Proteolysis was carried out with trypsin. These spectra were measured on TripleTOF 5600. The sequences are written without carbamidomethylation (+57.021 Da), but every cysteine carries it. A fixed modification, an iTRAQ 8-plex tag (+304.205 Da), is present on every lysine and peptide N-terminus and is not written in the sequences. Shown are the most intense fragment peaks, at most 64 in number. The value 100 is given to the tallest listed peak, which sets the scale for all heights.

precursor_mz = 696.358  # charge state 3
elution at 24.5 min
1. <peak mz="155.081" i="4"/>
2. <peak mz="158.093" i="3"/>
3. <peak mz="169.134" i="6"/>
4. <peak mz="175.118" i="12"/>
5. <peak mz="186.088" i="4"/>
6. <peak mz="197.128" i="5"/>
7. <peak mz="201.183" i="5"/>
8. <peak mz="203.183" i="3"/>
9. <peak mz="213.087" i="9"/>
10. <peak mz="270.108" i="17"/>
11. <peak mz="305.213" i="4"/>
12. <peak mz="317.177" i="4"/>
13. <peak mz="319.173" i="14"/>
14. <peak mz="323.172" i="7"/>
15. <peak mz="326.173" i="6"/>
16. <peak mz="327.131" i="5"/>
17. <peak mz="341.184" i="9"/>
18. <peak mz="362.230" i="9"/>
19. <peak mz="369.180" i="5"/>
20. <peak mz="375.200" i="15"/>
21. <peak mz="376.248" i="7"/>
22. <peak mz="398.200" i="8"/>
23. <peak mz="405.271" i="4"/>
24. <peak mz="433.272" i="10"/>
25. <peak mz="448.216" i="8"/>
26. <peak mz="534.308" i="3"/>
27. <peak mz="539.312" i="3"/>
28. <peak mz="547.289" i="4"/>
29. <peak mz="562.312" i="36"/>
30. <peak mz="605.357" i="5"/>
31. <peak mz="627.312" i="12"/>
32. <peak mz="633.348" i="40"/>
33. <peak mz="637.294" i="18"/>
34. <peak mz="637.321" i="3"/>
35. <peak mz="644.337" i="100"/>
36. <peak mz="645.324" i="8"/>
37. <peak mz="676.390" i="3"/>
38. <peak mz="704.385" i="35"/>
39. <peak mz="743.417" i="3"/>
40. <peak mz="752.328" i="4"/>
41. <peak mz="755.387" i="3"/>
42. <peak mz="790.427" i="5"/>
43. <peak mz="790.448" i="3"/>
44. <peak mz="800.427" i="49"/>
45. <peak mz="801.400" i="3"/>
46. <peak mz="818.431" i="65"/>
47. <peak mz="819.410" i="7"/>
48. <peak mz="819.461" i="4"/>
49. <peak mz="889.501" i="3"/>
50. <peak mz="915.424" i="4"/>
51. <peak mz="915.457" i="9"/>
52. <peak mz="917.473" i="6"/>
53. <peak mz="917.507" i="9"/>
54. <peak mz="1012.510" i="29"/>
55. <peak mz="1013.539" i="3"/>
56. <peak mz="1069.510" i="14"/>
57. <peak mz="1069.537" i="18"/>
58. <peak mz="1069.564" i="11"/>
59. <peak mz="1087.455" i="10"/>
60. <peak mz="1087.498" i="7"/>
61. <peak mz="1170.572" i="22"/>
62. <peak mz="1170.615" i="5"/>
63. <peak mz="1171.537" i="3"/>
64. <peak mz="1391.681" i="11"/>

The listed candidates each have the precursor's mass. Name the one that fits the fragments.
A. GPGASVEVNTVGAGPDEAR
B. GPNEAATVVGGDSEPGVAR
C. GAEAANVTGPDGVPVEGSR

Option: C; peptide: GAEAANVTGPDGVPVEGSR. Count of matched b and y ions: 3 for A, 2 for B and 18 for C.

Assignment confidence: very strong
Explained peaks: 175.12 y1, 319.17 y3, 448.22 y4, 547.29 y5, 644.34 y6, 743.42 y7, 800.43 y8, 915.46 y9, 1012.51 y10, 1069.54 y11, 1170.57 y12, 362.23 b1, 433.27 b2, 562.31 b3, 633.35 b4, 704.39 b5, 818.43 b6, 917.51 b7, 158.09 y1-NH3, 627.31 y6-NH3, 801.40 b6-NH3, 405.27 a2, 605.36 a4, 676.39 a5, 889.50 a7, 155.08 internal GP, 169.13 internal VP-CO, 186.09 internal AN, 197.13 internal VP, 213.09 internal PD, 270.11 internal GPD, 326.17 internal PVE, 327.13 internal GPDG, 369.18 internal PDGV, 305.21 tag ion